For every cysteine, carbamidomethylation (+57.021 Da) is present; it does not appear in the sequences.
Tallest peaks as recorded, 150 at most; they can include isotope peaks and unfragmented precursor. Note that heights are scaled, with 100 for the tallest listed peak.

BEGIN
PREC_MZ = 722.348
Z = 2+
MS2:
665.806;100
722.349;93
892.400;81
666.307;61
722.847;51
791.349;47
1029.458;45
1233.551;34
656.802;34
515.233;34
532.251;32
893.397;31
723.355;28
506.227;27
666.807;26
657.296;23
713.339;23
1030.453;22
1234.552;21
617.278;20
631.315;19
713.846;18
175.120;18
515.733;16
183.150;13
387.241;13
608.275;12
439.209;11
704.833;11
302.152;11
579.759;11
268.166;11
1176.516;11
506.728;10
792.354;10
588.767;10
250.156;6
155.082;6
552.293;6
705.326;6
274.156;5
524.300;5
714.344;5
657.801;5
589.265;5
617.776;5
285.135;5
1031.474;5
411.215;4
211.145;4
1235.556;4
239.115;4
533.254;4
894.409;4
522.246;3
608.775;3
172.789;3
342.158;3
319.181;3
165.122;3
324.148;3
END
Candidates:
* LPGFHTCVGGGGER [0.99]
PTMs: only the fixed ones
Chemical formula: C61H94N20O19S
Share of listed intensity explained: 92%
Bonds covered: 9 of 13
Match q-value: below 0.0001
Observed mass: 1442.681 Da
Ions assigned:
y1+	175.12
y6+	532.25
y7+	631.32
y8+	791.35
y9+	892.40
y10+	1029.46
y10++	515.23
y11+	1176.52
y11++	588.77
y12+	1233.55
y12++	617.28
y13++	665.81
b2+	211.15
b3+	268.17
b5+	552.29
y10-H2O++	506.23
y11-H2O++	579.76
y12-H2O++	608.28
y13-H2O++	656.80
b3-H2O+	250.16
a2+	183.15
a5+	524.30
prec-H2O++	713.34
prec++	722.35
int(PG)	155.08
int(HT)	239.12
int(FH)	285.14
int(PGF)	302.15
int(GFH)	342.16
int(PGFH)	439.21
y10-H2O++ isotope	506.73
y10++ isotope	515.73
y6+ isotope	533.25
y11++ isotope	589.27
y12-H2O++ isotope	608.78
y12++ isotope	617.78
y13++ isotope	666.31
y13++ 2nd isotope	666.81
prec-H2O++ isotope	713.85
prec-H2O++ 2nd isotope	714.34
prec++ isotope	722.85
prec++ 2nd isotope	723.36
y8+ isotope	792.35
y9+ isotope	893.40
y10+ isotope	1030.45
y12+ isotope	1234.55
y12+ 2nd isotope	1235.56

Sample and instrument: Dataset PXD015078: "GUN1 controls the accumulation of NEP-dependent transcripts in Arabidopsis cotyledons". Organism: Arabidopsis thaliana. Peptides were generated by digestion with trypsin. Instrument of acquisition: Q Exactive.